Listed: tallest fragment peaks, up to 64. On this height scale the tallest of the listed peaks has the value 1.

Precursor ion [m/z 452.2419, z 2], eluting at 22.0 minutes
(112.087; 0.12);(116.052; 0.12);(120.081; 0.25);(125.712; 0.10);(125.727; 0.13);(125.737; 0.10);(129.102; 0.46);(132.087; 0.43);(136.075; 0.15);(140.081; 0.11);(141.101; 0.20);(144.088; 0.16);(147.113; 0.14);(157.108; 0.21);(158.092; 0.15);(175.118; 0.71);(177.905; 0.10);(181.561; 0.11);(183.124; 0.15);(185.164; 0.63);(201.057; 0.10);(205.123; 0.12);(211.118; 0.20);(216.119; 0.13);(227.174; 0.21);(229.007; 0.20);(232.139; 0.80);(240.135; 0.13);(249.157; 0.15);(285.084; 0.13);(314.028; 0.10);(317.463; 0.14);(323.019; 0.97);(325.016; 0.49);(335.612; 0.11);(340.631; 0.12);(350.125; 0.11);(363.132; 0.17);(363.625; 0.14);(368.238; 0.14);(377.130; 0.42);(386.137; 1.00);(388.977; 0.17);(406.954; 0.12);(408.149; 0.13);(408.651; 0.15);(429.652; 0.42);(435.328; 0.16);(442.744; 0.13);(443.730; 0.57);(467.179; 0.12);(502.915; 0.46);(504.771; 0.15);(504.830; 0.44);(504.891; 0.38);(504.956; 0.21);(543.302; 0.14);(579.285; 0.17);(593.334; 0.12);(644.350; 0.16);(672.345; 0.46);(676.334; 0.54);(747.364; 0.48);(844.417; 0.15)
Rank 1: RAPAFEGR
Estimated confidence: 0.99
Share of listed intensity explained: 30%
Bonds covered: 6 of 7
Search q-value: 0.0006
Source protein: Polymeric immunoglobulin receptor (PIGR, P01833)
Location: 289-296
Organism: Homo sapiens
Residues the ladder does not order: A4-F5
Assigned peaks: 112.087 Imm-R-NH3 | 120.081 Imm-F | 157.108 y(1)-H2O | 158.092 y(1)-NH3 | 175.118 y(1) | 211.118 b(2)-NH3 | 232.139 y(2) | 443.730 parent-NH3^2 | 543.302 b(5) | 579.285 y(5) | 644.350 a(6) | 672.345 b(6) | 676.334 y(6) | 747.364 y(7)

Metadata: Organisms in this study: Mycobacterium tuberculosis and Homo sapiens. Proteomic survey of sputum and blood plasma from people with active tuberculosis, latent tuberculosis and healthy individuals, aiming to find biomarkers that distinguish infection outcomes. Experimental condition: extract: FASP tryptic digest. Enzyme: trypsin. Acquisition: HCD on Q Exactive.